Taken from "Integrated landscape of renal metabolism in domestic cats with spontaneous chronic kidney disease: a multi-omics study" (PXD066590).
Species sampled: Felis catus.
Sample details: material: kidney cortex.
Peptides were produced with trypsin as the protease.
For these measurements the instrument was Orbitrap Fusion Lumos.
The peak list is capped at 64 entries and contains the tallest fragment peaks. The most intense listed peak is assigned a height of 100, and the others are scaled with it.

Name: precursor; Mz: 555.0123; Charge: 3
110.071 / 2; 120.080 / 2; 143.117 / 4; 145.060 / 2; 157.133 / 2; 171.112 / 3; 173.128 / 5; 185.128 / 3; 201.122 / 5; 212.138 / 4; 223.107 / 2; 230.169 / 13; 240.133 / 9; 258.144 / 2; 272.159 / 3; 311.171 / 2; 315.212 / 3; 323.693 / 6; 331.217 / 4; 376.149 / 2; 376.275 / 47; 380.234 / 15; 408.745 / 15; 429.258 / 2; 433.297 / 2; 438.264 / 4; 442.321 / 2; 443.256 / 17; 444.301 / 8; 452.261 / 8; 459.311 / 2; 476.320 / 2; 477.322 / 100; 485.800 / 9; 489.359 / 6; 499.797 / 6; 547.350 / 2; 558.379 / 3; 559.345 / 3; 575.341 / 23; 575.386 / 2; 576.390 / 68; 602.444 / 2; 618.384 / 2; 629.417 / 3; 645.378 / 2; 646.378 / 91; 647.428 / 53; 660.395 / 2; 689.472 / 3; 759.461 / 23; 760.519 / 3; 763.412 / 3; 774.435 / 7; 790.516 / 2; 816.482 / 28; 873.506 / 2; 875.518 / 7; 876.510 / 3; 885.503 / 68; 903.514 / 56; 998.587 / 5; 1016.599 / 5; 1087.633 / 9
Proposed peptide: (+229.16)-TLMALGSLAVTK(+229.16) (99%)
PTMs: a TMT 6/10/11-plex tag on the N-terminus and a TMT 6/10/11-plex tag on K12 | Calculated monoisotopic mass: 1662.0156 Da | Error: -0.3 ppm | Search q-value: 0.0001 | Protein: Transgelin (TAGLN, A0ABI8ADB1) | Species: Felis catus | Measured neutral mass: 1662.015 Da | Order not shown by the fragments: none
Explained peaks: {"int LG-CO": 143.117, "int GS": 145.060, "int AL-CO": 157.133, "int LG": 171.112, "int SL-CO": 173.128, "int AL": 185.128, "int SL": 201.122, "cleaved tag": 230.169, "int LGS-H2O": 240.133, "int LGS": 258.144, "int SLA": 272.159, "y4-H2O++": 315.212, "b1": 331.217, "y1": 376.275, "b2": 444.301, "y2-H2O": 459.311, "y2": 477.322, "a3": 547.350, "y3-H2O": 558.379, "b3": 575.341, "y3": 576.390, "a4": 618.384, "y4-H2O": 629.417, "b4": 646.378, "y4": 647.428, "b5": 759.461, "b6": 816.482, "a7": 875.518, "b7-H2O": 885.503, "b7": 903.514, "b8-H2O": 998.587, "b8": 1016.599, "b9": 1087.633}